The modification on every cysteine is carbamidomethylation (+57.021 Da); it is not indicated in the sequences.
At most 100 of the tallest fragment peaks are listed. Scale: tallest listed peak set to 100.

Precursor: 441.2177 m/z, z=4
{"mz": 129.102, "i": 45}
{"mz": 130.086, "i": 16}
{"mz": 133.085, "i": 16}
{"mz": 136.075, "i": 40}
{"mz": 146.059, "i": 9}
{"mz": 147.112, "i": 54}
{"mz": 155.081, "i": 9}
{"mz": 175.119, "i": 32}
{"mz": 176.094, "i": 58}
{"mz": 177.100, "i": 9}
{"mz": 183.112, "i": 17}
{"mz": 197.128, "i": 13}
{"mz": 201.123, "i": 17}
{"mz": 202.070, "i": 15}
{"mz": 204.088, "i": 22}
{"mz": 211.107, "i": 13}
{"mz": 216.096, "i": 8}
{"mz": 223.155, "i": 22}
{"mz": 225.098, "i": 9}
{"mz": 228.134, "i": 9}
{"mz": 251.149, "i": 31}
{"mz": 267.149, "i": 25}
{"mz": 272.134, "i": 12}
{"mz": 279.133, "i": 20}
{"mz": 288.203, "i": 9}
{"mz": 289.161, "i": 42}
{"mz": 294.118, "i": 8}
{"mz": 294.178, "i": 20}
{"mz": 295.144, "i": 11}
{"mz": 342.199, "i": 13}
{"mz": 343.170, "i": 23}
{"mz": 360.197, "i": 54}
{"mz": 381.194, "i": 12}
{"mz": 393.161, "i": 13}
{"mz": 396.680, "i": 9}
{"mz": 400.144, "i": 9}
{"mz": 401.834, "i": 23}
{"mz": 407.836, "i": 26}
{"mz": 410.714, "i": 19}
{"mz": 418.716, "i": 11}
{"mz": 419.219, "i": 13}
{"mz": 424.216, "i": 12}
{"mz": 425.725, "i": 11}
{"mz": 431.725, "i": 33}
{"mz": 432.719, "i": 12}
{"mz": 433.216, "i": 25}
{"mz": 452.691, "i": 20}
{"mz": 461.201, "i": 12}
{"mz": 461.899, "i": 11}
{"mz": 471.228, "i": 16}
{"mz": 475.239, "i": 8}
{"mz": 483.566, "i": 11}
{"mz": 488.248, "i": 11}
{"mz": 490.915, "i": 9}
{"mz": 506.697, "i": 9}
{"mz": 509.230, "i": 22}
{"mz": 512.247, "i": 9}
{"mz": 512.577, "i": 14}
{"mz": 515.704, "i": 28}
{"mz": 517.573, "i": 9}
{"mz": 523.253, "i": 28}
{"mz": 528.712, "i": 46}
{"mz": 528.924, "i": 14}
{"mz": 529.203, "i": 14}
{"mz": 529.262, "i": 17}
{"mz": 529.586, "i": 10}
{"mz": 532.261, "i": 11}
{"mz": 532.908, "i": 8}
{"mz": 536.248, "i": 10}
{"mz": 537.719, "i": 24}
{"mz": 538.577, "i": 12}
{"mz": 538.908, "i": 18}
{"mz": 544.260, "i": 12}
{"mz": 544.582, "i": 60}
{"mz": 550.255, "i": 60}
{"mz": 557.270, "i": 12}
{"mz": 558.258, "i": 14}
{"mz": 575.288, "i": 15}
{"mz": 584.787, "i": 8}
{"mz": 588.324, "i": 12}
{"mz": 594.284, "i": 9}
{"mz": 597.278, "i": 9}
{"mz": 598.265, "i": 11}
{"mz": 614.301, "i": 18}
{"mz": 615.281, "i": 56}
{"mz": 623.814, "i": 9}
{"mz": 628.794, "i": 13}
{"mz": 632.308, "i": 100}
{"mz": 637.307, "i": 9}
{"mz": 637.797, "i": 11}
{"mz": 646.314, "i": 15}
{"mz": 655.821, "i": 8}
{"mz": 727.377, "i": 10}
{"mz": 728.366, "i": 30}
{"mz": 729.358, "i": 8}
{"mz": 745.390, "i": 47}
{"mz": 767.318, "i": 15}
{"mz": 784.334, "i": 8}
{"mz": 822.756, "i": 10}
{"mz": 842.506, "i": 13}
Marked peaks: y1 at 175.119, b2-NH3 at 211.107, b2 at 228.134, y2-NH3 at 272.134, y2 at 289.161, y3-NH3 at 343.170, y3 at 360.197, y8-H2O++ at 432.719, y8-NH3++ at 433.216, y4-NH3 at 471.228, b9++ at 509.230, y14+++ at 512.247, y14+++ isotope at 512.577, y15+++ at 550.255, y5-NH3 at 558.258, y5 at 575.288, b11++ at 594.284, y6-H2O at 614.301, y6-NH3 at 615.281, y12-CH4SO++ at 623.814, b12-H2O++ at 628.794, y6 at 632.308, b12++ at 637.797, y12++ at 655.821, y7-H2O at 727.377, y7-NH3 at 728.366, y7 at 745.390, b7 at 767.318
Best match: LNSHM(ox)N(-nh3)ALHLGSQANR (40%) or LN(-nh3)SHM(ox)NALHLGSQANR (5%)
The site of the modification is ambiguous.
Precursor neutral mass: 1760.842 Da

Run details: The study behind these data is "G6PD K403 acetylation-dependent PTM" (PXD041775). Species sampled: Homo sapiens. Proteolysis was carried out with trypsin. Which instrument and fragmentation? Q Exactive and HCD.